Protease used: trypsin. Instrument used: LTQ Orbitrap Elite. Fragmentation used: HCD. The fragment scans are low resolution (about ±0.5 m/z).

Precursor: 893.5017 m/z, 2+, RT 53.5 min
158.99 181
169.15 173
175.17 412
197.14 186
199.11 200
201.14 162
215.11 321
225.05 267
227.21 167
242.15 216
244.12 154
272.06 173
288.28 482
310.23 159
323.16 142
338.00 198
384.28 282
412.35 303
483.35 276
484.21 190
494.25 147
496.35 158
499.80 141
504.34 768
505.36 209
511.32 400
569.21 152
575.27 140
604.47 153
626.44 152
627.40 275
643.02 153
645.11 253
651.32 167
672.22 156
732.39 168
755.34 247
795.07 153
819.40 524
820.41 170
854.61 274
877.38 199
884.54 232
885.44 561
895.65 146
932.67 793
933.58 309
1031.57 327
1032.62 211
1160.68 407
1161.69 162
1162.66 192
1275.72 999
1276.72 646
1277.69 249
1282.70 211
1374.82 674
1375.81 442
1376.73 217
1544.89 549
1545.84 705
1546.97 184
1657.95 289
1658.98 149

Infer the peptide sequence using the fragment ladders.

With a charge of 2+, the precursor at m/z 893.5017 amounts to 1784.989 Da as a neutral molecule.

In the y series, reading runs from the C-terminus and begins at water plus a proton (19.018):
y1 175.17: +156.15 = R
y2 288.28: +113.11 = L/I
y4 504.34: +216.06 = a gap, perhaps C + L/I, or D + T, or E + S
y6 732.39: +228.05 = a gap, perhaps D + L/I, or E + V, or M + P, or N + N
y7 819.40: +87.01 = S
y8 932.67: +113.27 = L/I
y9 1031.57: +98.90 = V
y10 1160.68: +129.11 = E
y11 1275.72: +115.04 = D
y12 1374.82: +99.10 = V
y14 1544.89: +170.07 = a gap, perhaps A + V, or G + L/I
y15 1657.95: +113.06 = L/I
From the last y ion to the whole peptide (MH+): 128.05 = K/Q

b ions in order from the N-terminus, measured from a proton (1.007):
b2 242.15: +241.14 = a gap, perhaps K/Q + L/I
b4 412.35: +170.20 = a gap, perhaps A + V, or G + L/I
b5 511.32: +98.97 = V
b6 626.44: +115.12 = D
b7 755.34: +128.90 = E
b8 854.61: +99.27 = V
b? 1282.70: +428.09 = a gap, left open

So far the sequence reads (K/Q)L[170.20]VDEVLS[228.05][216.06]LR, with masses in place of the unread parts. Each L may be isoleucine.

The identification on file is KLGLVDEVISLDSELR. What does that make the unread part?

Gap 170.20 -> GL (170.106)
Gap 228.05 -> LD (228.111)
Gap 216.06 -> SE (216.075)
Total: 1784.988 Da calculated, 1784.989 Da from the precursor.

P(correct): 99%
Explained peaks: [(175.17, "y1"), (288.28, "y2"), (504.34, "y4"), (732.39, "y6"), (819.40, "y7"), (932.67, "y8"), (1031.57, "y9"), (1160.68, "y10"), (1275.72, "y11"), (1374.82, "y12"), (1544.89, "y14"), (1657.95, "y15"), (242.15, "b2"), (412.35, "b4"), (511.32, "b5"), (626.44, "b6"), (755.34, "b7"), (854.61, "b8"), (1282.70, "b12"), (494.25, "b5-NH3"), (384.28, "a4"), (483.35, "a5"), (884.54, "parent-H2O++"), (885.44, "parent-NH3++"), (505.36, "y4 iso1"), (820.41, "y7 iso1"), (933.58, "y8 iso1"), (1032.62, "y9 iso1"), (1161.69, "y10 iso1"), (1276.72, "y11 iso1"), (1375.81, "y12 iso1"), (1658.98, "y15 iso1")]